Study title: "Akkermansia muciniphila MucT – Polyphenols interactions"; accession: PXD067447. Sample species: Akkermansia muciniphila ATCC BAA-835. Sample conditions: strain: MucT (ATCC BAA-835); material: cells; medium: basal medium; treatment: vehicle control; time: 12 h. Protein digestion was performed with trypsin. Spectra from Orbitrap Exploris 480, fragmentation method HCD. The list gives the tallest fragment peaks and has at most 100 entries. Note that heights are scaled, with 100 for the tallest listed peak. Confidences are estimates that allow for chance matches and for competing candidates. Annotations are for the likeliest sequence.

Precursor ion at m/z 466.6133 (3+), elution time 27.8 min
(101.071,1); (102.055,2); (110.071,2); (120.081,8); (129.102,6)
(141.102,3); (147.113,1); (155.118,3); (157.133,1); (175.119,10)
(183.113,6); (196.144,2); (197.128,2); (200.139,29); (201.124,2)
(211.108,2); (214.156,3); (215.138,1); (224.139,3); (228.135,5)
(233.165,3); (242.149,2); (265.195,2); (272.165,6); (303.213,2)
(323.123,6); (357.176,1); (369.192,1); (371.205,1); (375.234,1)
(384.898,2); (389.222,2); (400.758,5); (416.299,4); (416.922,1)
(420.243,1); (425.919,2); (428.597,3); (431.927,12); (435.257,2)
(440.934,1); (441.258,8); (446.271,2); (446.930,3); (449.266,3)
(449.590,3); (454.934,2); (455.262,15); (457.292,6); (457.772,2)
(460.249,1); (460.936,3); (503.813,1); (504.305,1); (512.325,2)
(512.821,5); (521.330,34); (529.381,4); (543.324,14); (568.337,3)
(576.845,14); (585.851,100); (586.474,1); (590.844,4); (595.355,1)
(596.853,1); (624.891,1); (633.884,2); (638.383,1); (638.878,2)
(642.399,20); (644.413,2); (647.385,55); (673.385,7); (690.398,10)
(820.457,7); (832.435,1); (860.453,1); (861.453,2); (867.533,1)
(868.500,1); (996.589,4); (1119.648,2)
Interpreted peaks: 175.12 is y1; 303.21 is y2; 416.30 is y3; 529.38 is y4; 265.20 is y4 2+; 644.41 is y5; 400.76 is y6 2+; 521.33 is y8 2+; 585.85 is y9 2+; 642.40 is y10 2+; 428.60 is y10 3+; 228.14 is b2; 357.18 is b3; 512.33 is y8-H2O 2+; 512.82 is y8-NH3 2+; 576.85 is y9-H2O 2+; 633.88 is y10-NH3 2+; 211.11 is b2-NH3; 200.14 is a2; 460.94 is p-NH3 3+; 101.07 is imm(Q); 102.06 is imm(E)
Assignment: NLEQIRDILKR [confident, 99%]
Modified residues: none; Formula: C60H108N20O18; Calculated mass: 1396.8150 Da; Intensity explained: 50%; Cleavages seen: 9 of 10; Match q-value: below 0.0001; Organism: Akkermansia muciniphila
Probably co-isolated: QLFPAISR (2+, m/z 466.27): 242.15 is b2; 375.23 is y3; 446.27 is y4; 543.32 is y5; 690.40 is y6